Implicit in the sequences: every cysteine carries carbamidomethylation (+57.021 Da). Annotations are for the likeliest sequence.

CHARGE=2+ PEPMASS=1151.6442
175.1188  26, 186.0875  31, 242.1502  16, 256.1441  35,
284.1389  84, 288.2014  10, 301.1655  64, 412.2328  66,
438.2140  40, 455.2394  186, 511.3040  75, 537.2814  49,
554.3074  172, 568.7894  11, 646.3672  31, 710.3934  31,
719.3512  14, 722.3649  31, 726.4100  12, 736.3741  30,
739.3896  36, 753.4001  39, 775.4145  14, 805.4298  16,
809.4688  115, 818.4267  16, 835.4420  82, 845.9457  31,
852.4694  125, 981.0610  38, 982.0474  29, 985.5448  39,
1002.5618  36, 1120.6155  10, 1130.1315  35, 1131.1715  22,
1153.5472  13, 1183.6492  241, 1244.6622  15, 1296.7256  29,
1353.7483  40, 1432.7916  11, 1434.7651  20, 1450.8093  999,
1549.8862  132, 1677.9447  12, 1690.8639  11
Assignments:
175.12 → y1
288.20 → y2
646.37 → y5
775.41 → y6
985.54 → y8
1183.65 → y10
1296.73 → y11
1353.75 → y12
1450.81 → y13
1549.89 → y14
1677.94 → y15
981.06 → y17^2
753.40 → b6
852.47 → b7
1432.79 → y13-H2O
736.37 → b6-NH3
835.44 → b7-NH3
256.14 → PW-CO internal
284.14 → PW internal
412.23 → PWK internal
511.30 → PWKV internal
Matches:
  (+43.01)-ANIPWKVPGLPTPIENMILR (confident)
PTMs: carbamylation on the N-terminus | Calculated monoisotopic mass: 2301.2667 Da | Error: +3.1 ppm | Explained intensity: 67% | Bond coverage: 12 of 19 | Organism: Homo sapiens

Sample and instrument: organism=Homo sapiens. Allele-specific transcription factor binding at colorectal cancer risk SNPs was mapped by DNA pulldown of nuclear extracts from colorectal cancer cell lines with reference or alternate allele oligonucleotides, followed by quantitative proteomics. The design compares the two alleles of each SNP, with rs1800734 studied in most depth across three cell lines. The sample: strain: LoVo. Cleavage enzyme: trypsin. Fragmentation mode: HCD.